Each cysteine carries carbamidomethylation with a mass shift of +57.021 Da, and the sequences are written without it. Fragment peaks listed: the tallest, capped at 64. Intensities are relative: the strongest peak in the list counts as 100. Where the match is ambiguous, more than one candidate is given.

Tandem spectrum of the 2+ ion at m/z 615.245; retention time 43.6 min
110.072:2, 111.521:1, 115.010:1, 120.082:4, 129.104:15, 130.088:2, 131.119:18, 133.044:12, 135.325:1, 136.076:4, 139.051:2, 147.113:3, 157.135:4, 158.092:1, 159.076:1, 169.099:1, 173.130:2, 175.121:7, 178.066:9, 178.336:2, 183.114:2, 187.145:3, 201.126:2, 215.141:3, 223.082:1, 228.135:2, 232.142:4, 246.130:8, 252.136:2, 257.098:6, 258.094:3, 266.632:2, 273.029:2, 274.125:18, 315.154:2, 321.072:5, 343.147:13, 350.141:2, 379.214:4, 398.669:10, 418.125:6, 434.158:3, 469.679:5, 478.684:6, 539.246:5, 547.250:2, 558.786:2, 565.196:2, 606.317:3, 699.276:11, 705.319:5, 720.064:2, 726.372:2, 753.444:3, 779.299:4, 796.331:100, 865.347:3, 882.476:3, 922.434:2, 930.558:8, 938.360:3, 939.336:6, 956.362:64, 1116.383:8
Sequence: LCCPCCFGR
Conf.: almost certain, 99%
Mods: only the fixed ones; Elemental formula: C48H76N16O14S4; Bonds covered: 8 of 8; Taxon: Homo sapiens; Observed mass: 1228.475 Da
Explained peaks: 175.121 y_1 +R, 232.142 y_2 +G, 379.214 y_3 +F, 539.246 y_4 +C, 699.276 y_5 +C, 350.141 y_5++, 796.331 y_6 +P, 398.669 y_6++, 956.362 y_7 +C, 478.684 y_7++, 1116.383 y_8 +C, 274.125 b_2 +LC, 434.158 b_3 +C, 158.092 y_1-NH3, 779.299 y_6-NH3, 939.336 y_7-NH3, 246.130 a_2, 258.094 int. CP, 321.072 int. CC, 418.125 int. CCP, 565.196 int. PCCF, 120.082 immonium F, 133.044 immonium C(cam)

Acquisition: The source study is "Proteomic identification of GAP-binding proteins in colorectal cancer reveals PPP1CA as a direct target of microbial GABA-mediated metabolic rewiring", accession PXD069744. This sample is of Homo sapiens origin. Conditions of this sample: strain: RKO; material: cell lysate; health: colorectal cancer; treatment: glyceraldehyde 3-phosphate. Protein digestion was performed with trypsin. Acquisition: HCD on Orbitrap Fusion Lumos.